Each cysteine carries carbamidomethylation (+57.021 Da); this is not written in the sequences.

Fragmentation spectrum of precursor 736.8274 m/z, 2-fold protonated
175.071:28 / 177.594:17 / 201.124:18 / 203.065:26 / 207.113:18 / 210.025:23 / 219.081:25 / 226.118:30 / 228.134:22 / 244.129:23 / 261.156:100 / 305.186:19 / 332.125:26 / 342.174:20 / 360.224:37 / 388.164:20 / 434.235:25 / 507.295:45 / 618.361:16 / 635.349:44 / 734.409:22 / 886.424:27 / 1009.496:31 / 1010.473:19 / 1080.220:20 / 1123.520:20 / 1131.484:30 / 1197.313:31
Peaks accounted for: 261.156 = y2, 360.224 = y3, 507.295 = y4, 635.349 = y5, 734.409 = y6, 1009.496 = y8, 1123.520 = y9, 203.065 = b2, 244.129 = y2-NH3, 332.125 = b3-H2O, 175.071 = a2, 228.134 = int(VQ), 388.164 = int(CVQ)
Leading candidate: DSFNDCVQFVNK
Match probability: 99%
Chemical formula: C63H93N17O22S; Monoisotopic mass: 1471.6402 Da; Error: +0.0 ppm; Bonds covered: 8 of 11; Neutral mass: 1471.640 Da; Order not fixed by the main ion series: D1-S2, D5-C6, N11-K12

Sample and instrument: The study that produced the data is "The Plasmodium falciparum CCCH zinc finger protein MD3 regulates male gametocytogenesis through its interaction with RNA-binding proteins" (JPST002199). Enzyme used for proteolysis: trypsin. Tandem mass spectra were obtained by HCD.